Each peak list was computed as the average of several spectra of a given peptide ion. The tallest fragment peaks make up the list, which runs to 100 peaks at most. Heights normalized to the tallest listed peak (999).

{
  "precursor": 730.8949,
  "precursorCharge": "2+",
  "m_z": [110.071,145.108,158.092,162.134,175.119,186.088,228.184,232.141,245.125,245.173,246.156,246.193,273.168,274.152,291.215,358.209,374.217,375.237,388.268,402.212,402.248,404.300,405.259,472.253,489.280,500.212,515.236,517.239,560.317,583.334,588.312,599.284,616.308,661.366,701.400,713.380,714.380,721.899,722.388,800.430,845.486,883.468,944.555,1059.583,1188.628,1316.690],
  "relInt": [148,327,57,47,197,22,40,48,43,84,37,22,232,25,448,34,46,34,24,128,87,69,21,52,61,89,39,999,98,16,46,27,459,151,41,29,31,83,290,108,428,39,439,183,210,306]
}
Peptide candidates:
  (+144.10)-QEDVIATANLSR | 99%
PTMs: an iTRAQ 4-plex tag on the N-terminus
Chemical formula: C58[13C]3H105N18[15N]O22
Calculated mass: 1459.7753 Da
Backbone bonds with an ion: 9 of 11
Order not shown by the fragments: I5-A6, L10-S11
Interpreted peaks: 517.239 (b3) | 616.308 (b4) | 944.555 (y9) | 845.486 (y8) | 145.108 (whole tag) | 722.388 (prec-NH3^2) | 273.168 (b1) | 1188.628 (y11) | 175.119 (y1) | 1059.583 (y10) | 661.366 (y6) | 402.212 (b2) | 800.430 (b6) | 560.317 (y5) | 500.212 (b3-NH3) | 245.173 (a1) | 721.899 (prec-H2O^2) | 489.280 (y4) | 158.092 (y1-NH3) | 472.253 (y4-NH3) | 588.312 (a4) | 374.217 (a2) | 245.125 (y2-NH3) | 883.468 (b7-H2O) | 375.237 (y3) | 358.209 (y3-NH3) | 599.284 (b4-NH3) | 186.088 (int(AN))

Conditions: The material is from Plasmodium falciparum. Which fragmentation method? HCD.